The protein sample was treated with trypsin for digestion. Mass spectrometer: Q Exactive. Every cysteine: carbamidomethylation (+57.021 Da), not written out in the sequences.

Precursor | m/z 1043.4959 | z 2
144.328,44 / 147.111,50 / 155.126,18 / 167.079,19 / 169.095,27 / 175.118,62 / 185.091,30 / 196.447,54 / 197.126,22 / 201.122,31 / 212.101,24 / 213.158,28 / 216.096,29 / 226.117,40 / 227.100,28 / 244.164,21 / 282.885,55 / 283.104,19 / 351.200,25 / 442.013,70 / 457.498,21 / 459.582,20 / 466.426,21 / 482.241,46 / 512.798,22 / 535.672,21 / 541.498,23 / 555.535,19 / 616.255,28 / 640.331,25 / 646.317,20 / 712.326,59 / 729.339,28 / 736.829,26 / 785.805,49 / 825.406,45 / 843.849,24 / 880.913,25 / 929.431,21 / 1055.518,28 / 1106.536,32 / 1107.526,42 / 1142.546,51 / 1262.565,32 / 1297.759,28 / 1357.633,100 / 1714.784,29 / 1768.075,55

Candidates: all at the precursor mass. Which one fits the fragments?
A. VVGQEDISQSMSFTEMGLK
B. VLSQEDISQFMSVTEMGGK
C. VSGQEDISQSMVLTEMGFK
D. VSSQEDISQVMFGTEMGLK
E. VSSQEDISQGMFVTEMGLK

C
Matched b and y ions: 2 for A, 2 for B, 11 for C, 1 for D and 2 for E.

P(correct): 99%
Ion assignments: 1357.633 [y12]; 712.326 [y6]; 1142.546 [y10]; 147.111 [y1]; 482.241 [y4]; 825.406 [y7]; 226.117 [b3-18]; 1714.784 [y15]; 616.255 [b6]; 729.339 [b7]; 1055.518 [y9]; 169.095 [b2-18]; 351.200 [y3]